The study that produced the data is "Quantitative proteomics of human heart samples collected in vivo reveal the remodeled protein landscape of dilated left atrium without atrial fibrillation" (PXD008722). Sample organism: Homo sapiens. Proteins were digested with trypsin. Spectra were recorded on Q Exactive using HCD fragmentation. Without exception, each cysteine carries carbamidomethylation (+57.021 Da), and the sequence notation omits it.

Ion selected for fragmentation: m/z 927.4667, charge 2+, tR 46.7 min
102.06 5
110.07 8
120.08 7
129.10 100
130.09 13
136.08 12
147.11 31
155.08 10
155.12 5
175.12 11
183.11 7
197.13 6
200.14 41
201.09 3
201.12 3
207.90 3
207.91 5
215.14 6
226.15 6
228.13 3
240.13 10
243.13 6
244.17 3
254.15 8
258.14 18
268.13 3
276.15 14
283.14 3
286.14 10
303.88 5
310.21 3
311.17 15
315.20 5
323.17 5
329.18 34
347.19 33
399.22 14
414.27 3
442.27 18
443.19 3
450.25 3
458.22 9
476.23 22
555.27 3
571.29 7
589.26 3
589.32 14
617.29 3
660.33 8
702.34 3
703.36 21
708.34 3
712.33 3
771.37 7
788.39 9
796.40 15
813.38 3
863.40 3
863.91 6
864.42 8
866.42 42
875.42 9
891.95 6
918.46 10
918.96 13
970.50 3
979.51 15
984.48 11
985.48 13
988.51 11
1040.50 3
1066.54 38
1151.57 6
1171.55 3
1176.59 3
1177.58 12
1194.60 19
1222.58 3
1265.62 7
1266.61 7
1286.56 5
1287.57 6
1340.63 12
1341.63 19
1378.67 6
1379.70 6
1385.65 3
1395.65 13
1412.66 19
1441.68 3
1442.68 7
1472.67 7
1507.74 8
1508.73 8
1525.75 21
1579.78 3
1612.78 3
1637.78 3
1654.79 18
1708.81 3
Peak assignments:
- imm(E), 102.06
- y_1-H2O, 129.10
- y_1-NH3, 130.09
- imm(Y), 136.08
- y_1, 147.11
- b_2-NH3, 183.11
- b_2, 200.14
- int. EA, 201.09
- int. SI, 201.12
- int. EL-CO, 215.14
- int. NL, 228.13
- int. EL, 243.13
- y_2-H2O, 258.14
- y_2, 276.15
- b_3-H2O, 311.17
- b_3, 329.18
- y_3, 347.19
- a_4, 414.27
- b_4, 442.27
- y_4-H2O, 458.22
- y_4, 476.23
- int. ELW[Dioxidation]Q, 589.26
- y_5, 589.32
- b_5, 660.33
- y_6, 703.36
- b_6-NH3, 771.37
- b_6, 788.39
- y_7, 866.42
- b_7, 875.42
- y_14^2, 891.95
- parent-H2O^2, 918.46
- parent-NH3^2, 918.96
- b_8-H2O, 970.50
- y_8, 979.51
- b_8, 988.51
- y_9, 1066.54
- b_9, 1151.57
- y_10-H2O, 1176.59
- y_10-NH3, 1177.58
- y_10, 1194.60
- b_10, 1265.62
- b_10+i, 1266.61
- y_11-NH3, 1395.65
- y_11, 1412.66
- b_12, 1507.74
- y_12-NH3, 1508.73
- y_12, 1525.75
- y_13-NH3, 1637.78
- y_13, 1654.79
Best candidate: AKELW[Dioxidation]QSIYNLEAEK [highly likely, 90%]
Modifications: dioxidation on W5 | Chemical formula: C83H128N20O28 | Explained intensity: 71% | Cleavages seen: 14 of 14